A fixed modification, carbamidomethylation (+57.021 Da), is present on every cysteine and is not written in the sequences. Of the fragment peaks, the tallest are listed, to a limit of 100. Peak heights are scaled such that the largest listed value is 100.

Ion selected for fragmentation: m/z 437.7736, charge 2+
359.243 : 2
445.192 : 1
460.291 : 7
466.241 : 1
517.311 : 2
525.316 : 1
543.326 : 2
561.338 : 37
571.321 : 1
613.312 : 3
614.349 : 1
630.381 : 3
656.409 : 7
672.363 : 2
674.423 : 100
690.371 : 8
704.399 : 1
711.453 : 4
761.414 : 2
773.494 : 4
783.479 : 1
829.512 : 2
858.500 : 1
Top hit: TVLTTAIR
Assignment confidence: confident, 99%
Other candidates: none in contention
PTMs: none
Chemical formula: C38H71N11O12
Monoisotopic mass: 873.5284 Da
Mass error: +4.9 ppm
Explained intensity: 82%
Bonds covered: 5 of 7
Peak annotations: 359.243 y3, 460.291 y4, 543.326 y5-H2O, 561.338 y5, 656.409 y6-H2O, 674.423 y6, 773.494 y7

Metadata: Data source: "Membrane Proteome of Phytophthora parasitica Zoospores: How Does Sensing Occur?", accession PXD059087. This one is from Phytophthora nicotianae. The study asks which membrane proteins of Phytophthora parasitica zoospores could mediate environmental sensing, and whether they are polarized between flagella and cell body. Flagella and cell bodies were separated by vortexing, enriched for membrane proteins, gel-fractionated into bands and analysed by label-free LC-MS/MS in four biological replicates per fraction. Conditions of this sample: material: zoospore flagella membrane fraction; time: zoospore stage; medium: V8 liquid medium, then 2% water agar for 7 days, zoospores released in water; extract: membrane-enriched (Mem-PER), SDS-PAGE gel band in-gel tryptic digest. Protein digestion was performed with trypsin. Mass spectrometer: timsTOF Pro.